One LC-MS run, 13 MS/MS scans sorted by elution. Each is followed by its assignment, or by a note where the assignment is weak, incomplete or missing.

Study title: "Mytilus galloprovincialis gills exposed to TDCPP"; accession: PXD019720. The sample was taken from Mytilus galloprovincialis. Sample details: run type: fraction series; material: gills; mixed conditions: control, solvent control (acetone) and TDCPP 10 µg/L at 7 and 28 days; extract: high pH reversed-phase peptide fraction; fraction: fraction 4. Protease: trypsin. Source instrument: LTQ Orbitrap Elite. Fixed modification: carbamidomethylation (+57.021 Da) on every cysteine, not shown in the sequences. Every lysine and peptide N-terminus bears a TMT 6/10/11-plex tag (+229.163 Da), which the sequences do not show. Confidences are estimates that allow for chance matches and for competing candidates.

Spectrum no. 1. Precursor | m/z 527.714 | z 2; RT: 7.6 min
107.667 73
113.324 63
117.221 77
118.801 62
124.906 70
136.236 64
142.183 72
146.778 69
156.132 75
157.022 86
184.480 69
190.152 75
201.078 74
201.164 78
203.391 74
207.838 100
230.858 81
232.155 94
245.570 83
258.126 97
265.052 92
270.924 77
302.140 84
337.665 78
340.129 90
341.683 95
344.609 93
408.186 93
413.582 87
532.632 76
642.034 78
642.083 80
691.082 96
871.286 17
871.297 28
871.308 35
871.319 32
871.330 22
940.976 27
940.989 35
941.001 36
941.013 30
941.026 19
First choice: no reliable match

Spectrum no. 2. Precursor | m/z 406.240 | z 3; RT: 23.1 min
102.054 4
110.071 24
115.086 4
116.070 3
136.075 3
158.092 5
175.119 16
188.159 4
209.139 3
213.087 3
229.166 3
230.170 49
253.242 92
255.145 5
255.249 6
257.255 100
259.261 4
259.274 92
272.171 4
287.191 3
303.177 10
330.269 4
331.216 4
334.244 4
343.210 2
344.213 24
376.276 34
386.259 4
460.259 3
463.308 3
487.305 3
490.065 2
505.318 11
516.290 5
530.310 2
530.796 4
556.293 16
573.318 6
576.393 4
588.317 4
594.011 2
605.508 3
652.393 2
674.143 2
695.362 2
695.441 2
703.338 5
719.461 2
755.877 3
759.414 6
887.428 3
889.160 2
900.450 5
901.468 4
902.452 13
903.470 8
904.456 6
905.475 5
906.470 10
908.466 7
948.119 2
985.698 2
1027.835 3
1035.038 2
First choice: GGPDREK
Assignment confidence: 80%
Fragment assignments: y1 at 376.28, y2 at 505.32, y3²⁺ at 331.22, b1 at 287.19, b2 at 344.21, b4 at 556.29, y2-H2O at 487.31, y4-NH3 at 759.41, b5-NH3 at 695.36, Imm-E at 102.05, tag ion at 230.17

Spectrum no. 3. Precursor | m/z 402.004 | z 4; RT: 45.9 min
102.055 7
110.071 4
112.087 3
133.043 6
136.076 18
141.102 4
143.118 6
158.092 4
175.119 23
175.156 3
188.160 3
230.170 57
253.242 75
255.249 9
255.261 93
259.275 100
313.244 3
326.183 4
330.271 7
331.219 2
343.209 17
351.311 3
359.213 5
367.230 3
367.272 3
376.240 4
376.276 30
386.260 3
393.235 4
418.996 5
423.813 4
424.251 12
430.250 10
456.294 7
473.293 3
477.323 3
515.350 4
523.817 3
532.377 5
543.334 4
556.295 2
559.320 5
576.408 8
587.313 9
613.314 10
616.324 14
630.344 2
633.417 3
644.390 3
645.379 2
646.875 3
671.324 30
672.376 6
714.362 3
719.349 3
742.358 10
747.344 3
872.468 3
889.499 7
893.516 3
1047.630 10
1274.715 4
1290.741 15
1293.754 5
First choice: ERDELKK
Assignment confidence: 90%
Residues whose order the peaks leave open: R2-D3
Fragment assignments: y1 at 376.28, y2²⁺ at 367.27, y3²⁺ at 423.81, b1 at 359.21, b3 at 630.34, b5 at 872.47, b3-NH3 at 613.31, b4-NH3 at 742.36, a1 at 331.22, Imm-E at 102.06, Imm-R-NH3 at 112.09, tag ion at 230.17

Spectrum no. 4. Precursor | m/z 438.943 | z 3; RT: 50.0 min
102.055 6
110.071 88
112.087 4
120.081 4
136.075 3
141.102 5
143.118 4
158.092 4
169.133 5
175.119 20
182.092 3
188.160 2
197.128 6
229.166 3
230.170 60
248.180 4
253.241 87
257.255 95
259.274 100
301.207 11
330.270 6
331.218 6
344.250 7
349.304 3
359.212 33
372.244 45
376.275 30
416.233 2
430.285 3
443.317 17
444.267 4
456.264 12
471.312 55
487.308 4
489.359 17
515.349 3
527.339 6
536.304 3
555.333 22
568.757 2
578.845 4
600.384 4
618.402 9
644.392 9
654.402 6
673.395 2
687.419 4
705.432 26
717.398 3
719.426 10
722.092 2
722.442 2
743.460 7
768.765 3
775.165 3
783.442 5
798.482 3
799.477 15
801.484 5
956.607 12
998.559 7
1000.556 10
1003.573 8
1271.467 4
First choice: EPVVEKR
Assignment confidence: 95%
Residues whose order the peaks leave open: none
Fragment assignments: y1 at 175.12, y5²⁺ at 430.29, y6 at 956.61, b1 at 359.21, b2 at 456.26, b3 at 555.33, b4 at 654.40, b5 at 783.44, y1-NH3 at 158.09, y2-NH3 at 515.35, y3-NH3 at 644.39, y4-NH3 at 743.46, a3 at 527.34, Imm-E at 102.06, Imm-R-NH3 at 112.09, tag ion at 230.17

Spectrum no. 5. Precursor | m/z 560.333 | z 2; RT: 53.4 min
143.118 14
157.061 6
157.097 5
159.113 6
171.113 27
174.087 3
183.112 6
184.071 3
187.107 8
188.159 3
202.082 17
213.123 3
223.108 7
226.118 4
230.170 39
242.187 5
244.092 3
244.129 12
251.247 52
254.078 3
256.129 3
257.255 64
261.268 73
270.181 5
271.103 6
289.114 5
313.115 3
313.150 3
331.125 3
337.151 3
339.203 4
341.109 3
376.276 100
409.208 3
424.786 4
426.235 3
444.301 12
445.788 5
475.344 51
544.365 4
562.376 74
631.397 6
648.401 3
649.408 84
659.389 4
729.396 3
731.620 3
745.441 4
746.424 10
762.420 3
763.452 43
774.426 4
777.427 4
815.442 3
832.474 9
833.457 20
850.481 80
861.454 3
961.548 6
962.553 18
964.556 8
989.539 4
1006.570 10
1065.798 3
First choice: none found

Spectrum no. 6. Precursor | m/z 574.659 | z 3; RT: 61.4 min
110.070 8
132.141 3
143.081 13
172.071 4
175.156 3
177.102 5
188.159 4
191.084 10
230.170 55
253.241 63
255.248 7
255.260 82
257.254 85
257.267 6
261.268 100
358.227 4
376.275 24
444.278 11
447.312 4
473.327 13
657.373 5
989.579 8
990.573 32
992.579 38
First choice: no confident match

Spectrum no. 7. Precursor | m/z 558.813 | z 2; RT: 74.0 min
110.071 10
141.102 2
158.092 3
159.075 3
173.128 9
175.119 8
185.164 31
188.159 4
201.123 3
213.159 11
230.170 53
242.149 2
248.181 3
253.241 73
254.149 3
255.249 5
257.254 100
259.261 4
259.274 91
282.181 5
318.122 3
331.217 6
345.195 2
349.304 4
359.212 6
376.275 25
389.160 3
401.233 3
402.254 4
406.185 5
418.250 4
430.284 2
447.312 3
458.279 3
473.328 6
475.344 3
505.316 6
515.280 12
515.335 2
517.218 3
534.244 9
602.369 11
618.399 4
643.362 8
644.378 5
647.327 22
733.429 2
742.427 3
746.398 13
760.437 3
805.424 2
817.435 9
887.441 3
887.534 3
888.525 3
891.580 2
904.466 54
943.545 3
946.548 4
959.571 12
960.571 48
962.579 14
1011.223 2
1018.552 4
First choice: unknown

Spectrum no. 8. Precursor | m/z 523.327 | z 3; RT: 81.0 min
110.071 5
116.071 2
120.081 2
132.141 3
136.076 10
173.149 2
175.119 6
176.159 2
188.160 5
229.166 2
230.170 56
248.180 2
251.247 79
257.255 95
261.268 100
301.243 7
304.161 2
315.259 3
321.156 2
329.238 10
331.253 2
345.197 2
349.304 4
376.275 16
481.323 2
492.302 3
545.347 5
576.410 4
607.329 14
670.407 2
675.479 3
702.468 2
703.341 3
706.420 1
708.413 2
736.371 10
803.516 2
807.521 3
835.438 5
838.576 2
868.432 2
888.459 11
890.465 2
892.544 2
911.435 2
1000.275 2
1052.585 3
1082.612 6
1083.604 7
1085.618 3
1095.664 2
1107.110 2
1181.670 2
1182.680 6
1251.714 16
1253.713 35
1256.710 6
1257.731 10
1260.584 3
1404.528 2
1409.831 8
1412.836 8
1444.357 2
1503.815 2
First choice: VYDEVKK
Assignment confidence: 90%
Residues whose order the peaks leave open: none
Fragment assignments: y1 at 376.28, y4²⁺ at 481.32, b1 at 329.24, b2 at 492.30, b3 at 607.33, b4 at 736.37, b5 at 835.44, a1 at 301.24, Imm-Y at 136.08, tag ion at 230.17

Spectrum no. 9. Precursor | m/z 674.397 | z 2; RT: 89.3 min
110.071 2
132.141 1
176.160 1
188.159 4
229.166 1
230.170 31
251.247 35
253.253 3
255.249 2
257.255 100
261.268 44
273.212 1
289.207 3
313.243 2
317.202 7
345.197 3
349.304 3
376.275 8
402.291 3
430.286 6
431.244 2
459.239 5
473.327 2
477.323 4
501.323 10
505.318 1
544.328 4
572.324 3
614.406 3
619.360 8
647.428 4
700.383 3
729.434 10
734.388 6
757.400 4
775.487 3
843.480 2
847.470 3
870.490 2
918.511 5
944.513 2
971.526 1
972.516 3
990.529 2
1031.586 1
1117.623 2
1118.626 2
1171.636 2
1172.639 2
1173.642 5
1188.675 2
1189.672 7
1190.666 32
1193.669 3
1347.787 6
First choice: SLAIDNEK
Assignment confidence: 98%
Residues whose order the peaks leave open: none
Fragment assignments: y1 at 376.28, y2 at 505.32, y3 at 619.36, y4 at 734.39, y5 at 847.47, y6 at 918.51, y7 at 1031.59, b1 at 317.20, b2 at 430.29, b3 at 501.32, b4 at 614.41, b5 at 729.43, b6 at 843.48, b7 at 972.52, a1 at 289.21, a2 at 402.29, a3 at 473.33, precursor at 1347.79, tag ion at 230.17

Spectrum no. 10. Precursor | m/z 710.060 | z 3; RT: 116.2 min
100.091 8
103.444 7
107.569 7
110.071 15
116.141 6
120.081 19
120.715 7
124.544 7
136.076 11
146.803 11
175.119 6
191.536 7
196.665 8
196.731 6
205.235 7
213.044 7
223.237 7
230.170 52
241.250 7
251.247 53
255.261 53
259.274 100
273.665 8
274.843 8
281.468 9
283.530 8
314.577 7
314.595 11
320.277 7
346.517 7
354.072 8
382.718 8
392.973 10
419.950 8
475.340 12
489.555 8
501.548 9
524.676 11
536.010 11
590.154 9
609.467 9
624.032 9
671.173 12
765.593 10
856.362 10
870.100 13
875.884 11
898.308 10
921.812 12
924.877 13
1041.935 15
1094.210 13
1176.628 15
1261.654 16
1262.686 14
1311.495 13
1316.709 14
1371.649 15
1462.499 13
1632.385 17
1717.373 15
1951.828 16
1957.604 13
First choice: no confident match

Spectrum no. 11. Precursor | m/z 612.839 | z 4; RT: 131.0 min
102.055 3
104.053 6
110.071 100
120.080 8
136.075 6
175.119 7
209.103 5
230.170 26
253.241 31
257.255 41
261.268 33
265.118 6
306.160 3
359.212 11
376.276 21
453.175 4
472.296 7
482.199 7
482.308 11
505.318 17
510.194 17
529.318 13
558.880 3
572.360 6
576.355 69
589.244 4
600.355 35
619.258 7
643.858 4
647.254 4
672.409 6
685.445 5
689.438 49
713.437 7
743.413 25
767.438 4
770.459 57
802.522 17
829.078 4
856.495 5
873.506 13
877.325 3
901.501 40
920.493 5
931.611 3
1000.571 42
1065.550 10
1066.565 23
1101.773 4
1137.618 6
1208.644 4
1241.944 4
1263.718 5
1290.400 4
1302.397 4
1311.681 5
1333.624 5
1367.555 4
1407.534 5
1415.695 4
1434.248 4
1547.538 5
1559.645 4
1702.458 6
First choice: not identified

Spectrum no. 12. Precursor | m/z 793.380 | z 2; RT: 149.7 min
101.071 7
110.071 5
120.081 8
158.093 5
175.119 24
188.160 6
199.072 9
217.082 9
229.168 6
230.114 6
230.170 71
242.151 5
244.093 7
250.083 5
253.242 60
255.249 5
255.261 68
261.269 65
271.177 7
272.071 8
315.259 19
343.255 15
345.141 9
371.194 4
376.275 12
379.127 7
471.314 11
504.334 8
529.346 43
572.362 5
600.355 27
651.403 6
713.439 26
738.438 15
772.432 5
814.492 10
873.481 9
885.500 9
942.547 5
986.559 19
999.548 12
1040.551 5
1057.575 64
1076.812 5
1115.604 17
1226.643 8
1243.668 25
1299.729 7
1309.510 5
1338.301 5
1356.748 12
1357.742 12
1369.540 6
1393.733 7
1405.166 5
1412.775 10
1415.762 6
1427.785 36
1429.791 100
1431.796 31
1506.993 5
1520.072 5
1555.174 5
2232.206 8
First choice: none found

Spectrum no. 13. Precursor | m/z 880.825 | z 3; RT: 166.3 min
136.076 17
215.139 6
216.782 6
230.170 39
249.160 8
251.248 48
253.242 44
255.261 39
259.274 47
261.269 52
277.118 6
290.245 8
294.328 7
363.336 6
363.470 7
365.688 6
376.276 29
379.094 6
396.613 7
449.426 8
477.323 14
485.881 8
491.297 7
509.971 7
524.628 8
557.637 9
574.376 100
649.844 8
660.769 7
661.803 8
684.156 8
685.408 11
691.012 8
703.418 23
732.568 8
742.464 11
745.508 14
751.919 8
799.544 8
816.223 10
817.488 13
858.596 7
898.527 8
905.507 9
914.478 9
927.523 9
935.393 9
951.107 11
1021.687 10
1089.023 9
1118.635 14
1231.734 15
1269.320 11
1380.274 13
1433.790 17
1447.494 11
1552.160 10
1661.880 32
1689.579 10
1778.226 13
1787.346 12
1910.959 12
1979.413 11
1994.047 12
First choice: KDDSLTLSDLDYLEPTK
Assignment confidence: 98%
Residues whose order the peaks leave open: K1-D3, S4-T6, S8-D9, L10-D11, Y12-L13
Fragment assignments: y1 at 376.28, y2 at 477.32, y3 at 574.38, y4 at 703.42, b3 at 817.49, b6 at 1118.64, b7 at 1231.73, b9 at 1433.79, b11 at 1661.88, y4-H2O at 685.41, Imm-Y at 136.08, tag ion at 230.17